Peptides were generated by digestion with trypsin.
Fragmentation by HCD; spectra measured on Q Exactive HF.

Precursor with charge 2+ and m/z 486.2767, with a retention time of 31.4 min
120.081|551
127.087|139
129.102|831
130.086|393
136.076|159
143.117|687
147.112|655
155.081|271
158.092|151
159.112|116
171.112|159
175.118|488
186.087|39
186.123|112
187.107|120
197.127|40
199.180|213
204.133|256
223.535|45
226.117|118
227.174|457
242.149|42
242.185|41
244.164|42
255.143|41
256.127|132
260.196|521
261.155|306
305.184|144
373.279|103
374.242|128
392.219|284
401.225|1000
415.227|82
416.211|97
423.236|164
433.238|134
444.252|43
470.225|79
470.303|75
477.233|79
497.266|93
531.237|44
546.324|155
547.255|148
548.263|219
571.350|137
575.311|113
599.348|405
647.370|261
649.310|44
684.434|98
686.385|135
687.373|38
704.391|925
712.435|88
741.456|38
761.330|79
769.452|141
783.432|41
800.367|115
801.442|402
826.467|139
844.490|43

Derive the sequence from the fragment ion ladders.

Neutral mass 970.539 Da (precursor m/z 486.2767, 2+).

The y series is read from the C-terminus and starts from water plus a proton (19.018):
y1 147.112: +128.094 = K
y3 305.184: +158.072 = a gap that could be A + S, or G + T
y4 433.238: +128.054 = Q
y5 546.324: +113.086 = L/I
y6 647.370: +101.046 = T
y7 704.391: +57.021 = G
y8 801.442: +97.051 = P
End of the y ladder to MH+: 170.10 = a gap that could be A + V, or G + L/I

So far the sequence reads {170.10}PGTLQ{158.072}K, with masses in place of the unread parts. Any L could be I.

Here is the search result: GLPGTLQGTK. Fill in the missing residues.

170.10 = GL (calculated 170.106)
158.072 = GT (calculated 158.069)
Calculated mass 970.545 Da; observed 970.539 Da.

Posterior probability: 0.98
Interpreted peaks:
ion	m/z
PG-CO internal	127.087
y1-H2O	129.102
y1-NH3	130.086
a2	143.117
y1	147.112
PG internal	155.081
QG-CO internal	158.092
b2	171.112
QG internal	186.087
LQ internal	242.149
PGT internal	256.127
y3	305.184
y8-H2O++	392.219
y8++	401.225
y4-H2O	415.227
y4-NH3	416.211
y4	433.238
PGTLQ internal	497.266
y5	546.324
y6	647.370
y7-H2O	686.385
y7	704.391
y8-H2O	783.432
y8	801.442